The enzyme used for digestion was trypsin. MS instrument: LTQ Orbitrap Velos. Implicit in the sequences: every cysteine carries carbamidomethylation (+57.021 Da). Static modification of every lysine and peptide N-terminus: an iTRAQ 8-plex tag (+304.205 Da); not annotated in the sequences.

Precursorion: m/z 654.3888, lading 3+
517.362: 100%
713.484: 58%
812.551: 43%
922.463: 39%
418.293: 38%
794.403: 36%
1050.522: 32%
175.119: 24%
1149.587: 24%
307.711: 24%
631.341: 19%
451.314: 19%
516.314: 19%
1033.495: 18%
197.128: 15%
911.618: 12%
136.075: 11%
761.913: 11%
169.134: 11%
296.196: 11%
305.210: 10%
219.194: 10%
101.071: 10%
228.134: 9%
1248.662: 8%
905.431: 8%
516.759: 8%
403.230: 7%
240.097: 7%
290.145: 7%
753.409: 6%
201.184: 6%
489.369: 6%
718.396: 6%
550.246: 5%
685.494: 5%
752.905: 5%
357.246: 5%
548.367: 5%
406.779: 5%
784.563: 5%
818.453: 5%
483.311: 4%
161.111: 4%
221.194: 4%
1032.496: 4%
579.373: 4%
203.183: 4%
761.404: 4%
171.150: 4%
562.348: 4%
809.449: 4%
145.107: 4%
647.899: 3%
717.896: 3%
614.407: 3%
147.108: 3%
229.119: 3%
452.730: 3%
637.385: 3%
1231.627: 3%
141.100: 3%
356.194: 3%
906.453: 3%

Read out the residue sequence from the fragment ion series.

For the precursor at m/z 654.3888 in charge state 3+, the neutral mass is 1960.145 Da.

y ions, from the C-terminus, starting at water plus a proton (19.018):
y1 175.119: +156.101 = R
y2 290.145: +115.026 = D
y3 403.230: +113.085 = L/I
y4 516.314: +113.084 = L/I
y5 631.341: +115.027 = D
y6 794.403: +163.062 = Y
y7 922.463: +128.060 = Q
y8 1050.522: +128.059 = Q
y9 1149.587: +99.065 = V
y10 1248.662: +99.075 = V
Beyond the last y ion, up to the whole peptide (MH+): 712.49 = a gap that this step does not resolve

Here is the b series, read from the N-terminus and starting from a proton (1.007):
b1 418.293: +417.286 = L/I with the terminal +304.21
b2 517.362: +99.069 = V
b3 614.407: +97.045 = P
b4 713.484: +99.077 = V
b5 812.551: +99.067 = V
b6 911.618: +99.067 = V

The matching peptide is LVPVVVQQYDLLDR; 1960.130 Da is its calculated mass. These steps cannot tell L from I.

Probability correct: 99%
Fragment matches: b2 517.362, b4 713.484, b5 812.551, y7 922.463, b1 418.293, y6 794.403, y8 1050.522, y1 175.119, y9 1149.587, y5 631.341, y4 516.314, y8-NH3 1033.495, internal-VP 197.128, b6 911.618, Imm-Y 136.075, internal-VP-CO 169.134, internal-VPV 296.196, intact tag 305.210, Imm-Q 101.071, internal-VQ 228.134, y10 1248.662, y7-NH3 905.431, y8-H2O^2 516.759, y3 403.230, y2 290.145, a2 489.369, a4 685.494, a5 784.563, y8-H2O 1032.496, b3 614.407, internal-DL 229.119, y7-H2O^2 452.730, y10-NH3 1231.627, internal-VQQ 356.194